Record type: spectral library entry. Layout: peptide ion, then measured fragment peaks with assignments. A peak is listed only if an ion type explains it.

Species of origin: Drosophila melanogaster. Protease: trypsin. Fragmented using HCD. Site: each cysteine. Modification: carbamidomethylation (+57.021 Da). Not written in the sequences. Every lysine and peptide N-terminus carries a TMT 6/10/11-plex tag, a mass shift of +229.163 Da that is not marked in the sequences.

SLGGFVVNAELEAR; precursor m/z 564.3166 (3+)
120.081:100 <immonium F>;
158.093:21 <y1-NH3>;
175.119:41 <y1>;
186.088:12 <int. NA>;
201.087:12 <int. AE>;
214.119:10 <int. VN>;
229.129:8 <y2-NH3>;
230.170:84 <cleaved tag>;
243.134:7 <int. EL>;
246.157:37 <y2>;
315.131:14 <int. NAE>;
317.203:10 <b1>;
375.199:10 <y3>;
430.287:14 <b2>;
487.310:20 <b3>;
488.284:11 <y4>;
544.331:78 <b4>;
617.325:8 <y5>;
663.406:56 <a5>;
688.363:10 <y6>;
691.399:78 <b5>;
790.469:34 <b6>;
802.410:31 <y7>;
901.478:11 <y8>
Confidence in the match: 99%